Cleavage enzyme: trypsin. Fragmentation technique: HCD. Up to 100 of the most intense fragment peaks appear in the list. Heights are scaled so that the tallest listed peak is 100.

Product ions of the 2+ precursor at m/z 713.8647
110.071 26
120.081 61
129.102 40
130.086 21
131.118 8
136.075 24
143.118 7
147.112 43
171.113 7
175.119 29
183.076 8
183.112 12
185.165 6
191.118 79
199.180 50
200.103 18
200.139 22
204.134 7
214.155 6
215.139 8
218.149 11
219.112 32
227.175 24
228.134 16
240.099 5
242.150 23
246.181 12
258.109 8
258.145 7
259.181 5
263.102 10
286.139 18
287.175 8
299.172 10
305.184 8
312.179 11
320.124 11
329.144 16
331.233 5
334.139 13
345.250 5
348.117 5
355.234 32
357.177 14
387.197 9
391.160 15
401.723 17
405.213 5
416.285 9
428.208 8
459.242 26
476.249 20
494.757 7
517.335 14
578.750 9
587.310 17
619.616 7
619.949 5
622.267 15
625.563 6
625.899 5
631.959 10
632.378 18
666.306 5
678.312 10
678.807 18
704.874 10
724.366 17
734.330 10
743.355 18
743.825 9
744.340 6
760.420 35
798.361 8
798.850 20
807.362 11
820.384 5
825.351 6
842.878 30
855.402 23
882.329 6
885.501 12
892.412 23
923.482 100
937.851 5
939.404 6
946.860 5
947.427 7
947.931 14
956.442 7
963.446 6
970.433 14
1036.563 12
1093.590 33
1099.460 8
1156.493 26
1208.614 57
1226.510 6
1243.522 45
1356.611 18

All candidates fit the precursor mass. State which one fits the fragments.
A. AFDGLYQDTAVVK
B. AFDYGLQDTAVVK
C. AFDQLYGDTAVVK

The answer is A. Matches among the b and y ions: 13 for A, 10 for B and 9 for C.

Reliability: 99%
Peak identities:
- y8, 923.482
- a2, 191.118
- immonium F, 120.081
- y11, 1208.614
- y1, 147.112
- y1-H2O, 129.102
- y7, 760.420
- y10, 1093.590
- b2, 219.112
- immonium Y, 136.075
- y1-NH3, 130.086
- internal-DGL, 286.139
- b4, 391.160
- y5, 517.335
- b3, 334.139
- y2, 246.181
- y9, 1036.563
- internal-FDG, 320.124
- y4, 416.285
- internal-LYQ, 405.213
- y3, 345.250